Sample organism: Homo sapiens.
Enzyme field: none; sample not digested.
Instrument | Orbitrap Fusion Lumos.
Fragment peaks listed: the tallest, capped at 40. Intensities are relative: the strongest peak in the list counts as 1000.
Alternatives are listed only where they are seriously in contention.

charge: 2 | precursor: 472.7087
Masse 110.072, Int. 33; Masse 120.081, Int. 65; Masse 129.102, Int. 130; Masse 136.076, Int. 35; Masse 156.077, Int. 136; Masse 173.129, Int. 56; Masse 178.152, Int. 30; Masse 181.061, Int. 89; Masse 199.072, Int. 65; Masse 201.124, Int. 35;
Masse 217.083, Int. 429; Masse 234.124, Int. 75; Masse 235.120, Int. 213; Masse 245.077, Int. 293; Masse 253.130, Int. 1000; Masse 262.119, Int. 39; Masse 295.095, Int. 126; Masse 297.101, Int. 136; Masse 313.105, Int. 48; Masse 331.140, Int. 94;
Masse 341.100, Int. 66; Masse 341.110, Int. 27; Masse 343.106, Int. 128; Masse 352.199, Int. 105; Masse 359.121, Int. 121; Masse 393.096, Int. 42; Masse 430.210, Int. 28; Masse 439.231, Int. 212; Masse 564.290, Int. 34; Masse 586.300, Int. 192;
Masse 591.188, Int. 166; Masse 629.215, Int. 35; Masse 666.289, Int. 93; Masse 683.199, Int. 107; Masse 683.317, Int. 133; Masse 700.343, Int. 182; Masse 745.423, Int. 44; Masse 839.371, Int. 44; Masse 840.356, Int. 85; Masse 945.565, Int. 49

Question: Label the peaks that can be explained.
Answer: 156.077 [y1 +H], 253.130 [y2 +P], 352.199 [y3 +V], 439.231 [y4 +S], 586.300 [y5 +F], 700.343 [y6 +N], 245.077 [b2 +DE], 359.121 [b3 +N], 235.120 [y2-H2O], 683.317 [y6-NH3], 341.110 [b3-H2O], 217.083 [a2], 234.124 [int NF-CO], 262.119 [int NF], 110.072 [immonium H], 120.081 [immonium F]

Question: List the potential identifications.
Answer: DENFSVPH
Chance of being right: 99%

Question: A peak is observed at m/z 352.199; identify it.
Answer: m/z 352.199 is y3: the last 3 residues (VPH), charge 1+.